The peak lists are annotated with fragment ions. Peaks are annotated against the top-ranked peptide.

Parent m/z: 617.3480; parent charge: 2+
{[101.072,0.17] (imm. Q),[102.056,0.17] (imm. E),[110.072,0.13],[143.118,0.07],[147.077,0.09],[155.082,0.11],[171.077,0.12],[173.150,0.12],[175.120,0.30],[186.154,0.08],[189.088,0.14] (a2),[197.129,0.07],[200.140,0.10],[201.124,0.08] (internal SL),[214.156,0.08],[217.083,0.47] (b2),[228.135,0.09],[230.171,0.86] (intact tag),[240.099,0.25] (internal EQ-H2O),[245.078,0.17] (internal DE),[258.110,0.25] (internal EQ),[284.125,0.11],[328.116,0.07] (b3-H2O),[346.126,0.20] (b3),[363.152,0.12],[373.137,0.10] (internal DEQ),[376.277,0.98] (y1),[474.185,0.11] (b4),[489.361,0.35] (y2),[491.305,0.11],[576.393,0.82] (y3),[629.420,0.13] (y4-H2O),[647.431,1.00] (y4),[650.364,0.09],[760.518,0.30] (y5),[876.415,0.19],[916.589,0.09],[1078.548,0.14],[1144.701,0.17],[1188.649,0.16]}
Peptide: TDEQLASLK(tmt)
Probability: 0.99
Other candidates: n/a
Matched intensity: 72%
Backbone bonds with an ion: 7 of 8
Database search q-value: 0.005
Protein: Ubiquinol-cytochrome c reductase iron-sulfur subunit (qcrA, Q0K6A5)
Residues: 81-89
Measured neutral mass: 1232.681 Da
Order not fixed by the main ion series: T1-D2

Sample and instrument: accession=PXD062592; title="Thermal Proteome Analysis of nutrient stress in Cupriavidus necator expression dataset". The material is from Cupriavidus necator H16. Sample conditions: strain: H16; material: cells. Proteins were digested with trypsin. Acquisition was done on Q Exactive. Peaks come from MaxQuant's processed lists, in which most multiply charged fragments are given as 1+.